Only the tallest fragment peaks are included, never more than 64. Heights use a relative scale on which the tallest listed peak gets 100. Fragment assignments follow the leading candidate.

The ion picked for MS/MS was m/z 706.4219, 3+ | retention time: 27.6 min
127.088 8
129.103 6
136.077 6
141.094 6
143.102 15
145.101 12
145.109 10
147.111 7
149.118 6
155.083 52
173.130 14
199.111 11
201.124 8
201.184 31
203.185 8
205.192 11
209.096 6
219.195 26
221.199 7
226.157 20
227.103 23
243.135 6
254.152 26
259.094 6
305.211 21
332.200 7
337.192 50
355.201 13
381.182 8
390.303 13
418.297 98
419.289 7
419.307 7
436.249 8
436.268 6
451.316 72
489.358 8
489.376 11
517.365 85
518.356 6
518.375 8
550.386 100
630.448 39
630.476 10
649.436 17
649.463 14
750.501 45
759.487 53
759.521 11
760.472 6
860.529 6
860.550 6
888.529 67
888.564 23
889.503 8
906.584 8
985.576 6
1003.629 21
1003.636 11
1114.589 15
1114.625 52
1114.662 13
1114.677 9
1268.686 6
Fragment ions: {"451.316": "y1", "550.386": "y2", "649.463": "y3", "750.501": "y4", "906.584": "y6", "1003.636": "y7", "418.297": "b1", "517.365": "b2", "630.448": "b3", "759.487": "b4", "888.529": "b5", "985.576": "b6", "1114.625": "b7", "1268.686": "b9", "888.564": "y6-H2O", "1114.677": "y8-H2O", "390.303": "a1", "489.376": "a2", "201.124": "internal VT", "227.103": "internal EP", "243.135": "internal LE", "305.211": "cleaved tag"}
Leading candidate: [+304.2054]-LVLEEPEPGVTVVK[+304.2054]
Assignment confidence: near certain, 99%
Runners-up: none found
Error: -7.8 ppm
Share of listed intensity explained: 59%
Bond coverage: 13 of 13
Measured neutral mass: 2116.244 Da
Order not shown by the fragments: none

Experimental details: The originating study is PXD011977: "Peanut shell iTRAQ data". The biological material was derived from Arachis hypogaea. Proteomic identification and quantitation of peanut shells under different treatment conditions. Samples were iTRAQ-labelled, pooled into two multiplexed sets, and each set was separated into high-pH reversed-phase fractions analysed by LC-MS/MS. Conditions of this sample: run type: fraction series; material: shell; extract: high-pH reversed-phase peptide fraction; itraq channels: mixed treatment conditions. Enzyme: trypsin. Acquired on TripleTOF 5600.